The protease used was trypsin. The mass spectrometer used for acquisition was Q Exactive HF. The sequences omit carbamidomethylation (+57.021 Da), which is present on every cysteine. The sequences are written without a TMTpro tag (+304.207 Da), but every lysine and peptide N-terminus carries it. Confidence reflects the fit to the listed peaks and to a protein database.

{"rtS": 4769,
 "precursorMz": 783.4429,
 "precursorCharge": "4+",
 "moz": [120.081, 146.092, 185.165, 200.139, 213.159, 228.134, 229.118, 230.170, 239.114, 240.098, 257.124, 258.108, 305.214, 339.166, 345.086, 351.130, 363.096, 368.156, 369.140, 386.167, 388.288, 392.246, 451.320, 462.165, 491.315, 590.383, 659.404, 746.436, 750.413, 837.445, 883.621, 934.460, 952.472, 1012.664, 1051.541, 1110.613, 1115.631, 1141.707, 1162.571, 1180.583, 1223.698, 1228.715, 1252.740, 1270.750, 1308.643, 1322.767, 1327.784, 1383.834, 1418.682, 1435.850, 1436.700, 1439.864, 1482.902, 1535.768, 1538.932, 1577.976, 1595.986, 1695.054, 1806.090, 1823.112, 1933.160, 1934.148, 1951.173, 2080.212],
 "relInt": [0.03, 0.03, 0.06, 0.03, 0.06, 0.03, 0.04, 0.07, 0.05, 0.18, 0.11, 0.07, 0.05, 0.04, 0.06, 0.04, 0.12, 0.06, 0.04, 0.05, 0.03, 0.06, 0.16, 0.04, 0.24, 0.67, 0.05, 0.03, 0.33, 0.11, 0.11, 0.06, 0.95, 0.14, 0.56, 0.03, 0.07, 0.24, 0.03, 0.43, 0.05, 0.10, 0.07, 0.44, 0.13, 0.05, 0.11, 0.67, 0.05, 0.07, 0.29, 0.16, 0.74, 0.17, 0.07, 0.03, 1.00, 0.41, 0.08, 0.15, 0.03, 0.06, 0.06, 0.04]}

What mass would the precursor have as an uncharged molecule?
Taking the proton mass 1.00728 off the m/z and then multiplying by 4 gives 3129.742 Da.

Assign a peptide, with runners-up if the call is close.
SVVCSDVEQQVIVIEEEKK
Probability correct: 99%

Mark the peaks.
internal VI-CO at 185.165 | internal QV-CO at 200.139 | internal VI at 213.159 | internal QV at 228.134 | internal VE at 229.118 | internal EQ-H2O at 240.098 | internal QQ at 257.124 | internal EQ at 258.108 | tag ion at 305.214 | internal CSD-H2O at 345.086 | internal CSD at 363.096 | internal EQQ-H2O at 368.156 | internal EQQ at 386.167 | b1 at 392.246 | y1 at 451.320 | internal VCSD at 462.165 | b2 at 491.315 | b3 at 590.383 | b4 at 750.413 | b5 at 837.445 | y2 at 883.621 | b6-H2O at 934.460 | b6 at 952.472 | y3 at 1012.664 | b7 at 1051.541 | y4 at 1141.707 | b8-H2O at 1162.571 | b8 at 1180.583 | y5-H2O at 1252.740 | y5 at 1270.750 | b9 at 1308.643 | y6 at 1383.834 | b10-H2O at 1418.682 | b10 at 1436.700 | y7 at 1482.902 | b11 at 1535.768 | y8-H2O at 1577.976 | y8 at 1595.986 | y9 at 1695.054 | y10-NH3 at 1806.090 | y10 at 1823.112 | y11-H2O at 1933.160 | y11-NH3 at 1934.148 | y11 at 1951.173 | y12 at 2080.212

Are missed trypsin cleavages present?
No cut occurred after K18, so the count is 1.

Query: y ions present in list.
y1, y2, y3, y4, y5, y6, y7, y8, y9, y10, y11 and y12.